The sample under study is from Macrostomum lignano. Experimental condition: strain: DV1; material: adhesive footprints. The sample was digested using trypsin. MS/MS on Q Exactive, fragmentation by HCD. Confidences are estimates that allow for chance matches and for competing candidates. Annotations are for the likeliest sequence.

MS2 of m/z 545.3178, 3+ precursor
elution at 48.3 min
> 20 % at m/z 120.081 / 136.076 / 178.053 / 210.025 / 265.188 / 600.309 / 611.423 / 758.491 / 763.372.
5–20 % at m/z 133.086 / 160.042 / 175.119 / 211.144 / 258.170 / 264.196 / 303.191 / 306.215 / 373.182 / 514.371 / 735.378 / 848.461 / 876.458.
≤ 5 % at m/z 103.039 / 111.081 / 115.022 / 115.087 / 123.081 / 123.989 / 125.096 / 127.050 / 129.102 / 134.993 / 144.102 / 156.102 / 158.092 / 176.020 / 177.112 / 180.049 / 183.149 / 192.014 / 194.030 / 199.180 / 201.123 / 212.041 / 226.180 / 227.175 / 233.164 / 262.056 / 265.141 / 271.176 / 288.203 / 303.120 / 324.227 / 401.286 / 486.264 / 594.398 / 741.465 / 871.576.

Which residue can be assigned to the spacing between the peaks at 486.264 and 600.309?
That is a gap of 114.045, so it matches asparagine (N) (residue mass 114.043).

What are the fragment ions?
136.076 imm Y, 120.081 imm F, 611.423 y5, 600.309 b5, 763.372 b6, 758.491 y6, 735.378 a6, 175.119 y1, 306.215 y5²⁺, 876.458 b7, 848.461 a7, 211.144 int. PL, 373.182 b3, 514.371 y4, 183.149 int. PL-CO, 871.576 y7, 594.398 y5-NH3, 486.264 b4, 401.286 y3, 324.227 int. PLL, 199.180 int. LL-CO, 741.465 y6-NH3, 271.176 y2-NH3, 288.203 y2, 227.175 int. LL, 158.092 y1-NH3

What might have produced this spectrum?
RTDLNYIFPLLLR - near certain

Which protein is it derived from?
Dynein heavy chain 5, axonemal (A0A1I8IQE7), residues 4723 to 4735; the same sequence is also encoded elsewhere (other genes: 6).

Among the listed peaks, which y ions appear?
y1, y2, y3, y4, y5, y6 and y7.

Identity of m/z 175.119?
The ion observed at m/z 175.119 is y1. It represents the last residue (R), charge 1+.